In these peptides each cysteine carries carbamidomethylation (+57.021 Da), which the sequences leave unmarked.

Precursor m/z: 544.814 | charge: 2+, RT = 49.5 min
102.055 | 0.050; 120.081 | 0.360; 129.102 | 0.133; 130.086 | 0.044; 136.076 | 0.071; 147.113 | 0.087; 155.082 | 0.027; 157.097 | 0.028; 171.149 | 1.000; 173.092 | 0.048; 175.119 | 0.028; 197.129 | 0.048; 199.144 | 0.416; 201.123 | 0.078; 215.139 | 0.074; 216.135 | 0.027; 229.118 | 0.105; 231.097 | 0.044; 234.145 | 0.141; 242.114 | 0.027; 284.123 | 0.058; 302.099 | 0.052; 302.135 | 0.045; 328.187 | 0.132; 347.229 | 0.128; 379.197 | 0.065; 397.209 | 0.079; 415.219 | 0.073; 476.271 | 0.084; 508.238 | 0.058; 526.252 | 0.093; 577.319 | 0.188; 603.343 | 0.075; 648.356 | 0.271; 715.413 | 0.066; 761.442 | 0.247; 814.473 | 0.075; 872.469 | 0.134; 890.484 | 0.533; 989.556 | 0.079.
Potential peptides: {"VVELATEISK": 0.99}
Modified residues: none; Elemental formula: C48H85N11O17; Matched intensity: 78%; Backbone bonds with an ion: 9 of 9; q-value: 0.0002; Measured neutral mass: 1087.613 Da; Residues the ladder does not order: none
Fragment annotation: [(171.149, "a2"), (890.484, "y8"), (199.144, "b2"), (648.356, "y6"), (761.442, "y7"), (577.319, "y5"), (234.145, "y2"), (872.469, "y8-H2O"), (129.102, "y1-H2O"), (328.187, "b3"), (347.229, "y3"), (229.118, "int VE"), (147.113, "y1"), (476.271, "y4"), (989.556, "y9"), (201.123, "int IS"), (415.219, "int ELAT"), (284.123, "int ATE-H2O"), (102.055, "immonium E"), (173.092, "int AT"), (302.135, "int ATE"), (130.086, "y1-NH3"), (231.097, "int TE"), (216.135, "y2-H2O"), (155.082, "int AT-H2O")]

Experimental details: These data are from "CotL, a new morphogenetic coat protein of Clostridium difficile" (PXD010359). This one is from Clostridioides difficile 630. Experimental condition: strain: 630; material: spores; extract: total spore proteins, urea 8 M. Protease for the digest: trypsin. Fragment spectra were generated by HCD and measured on Q Exactive HF.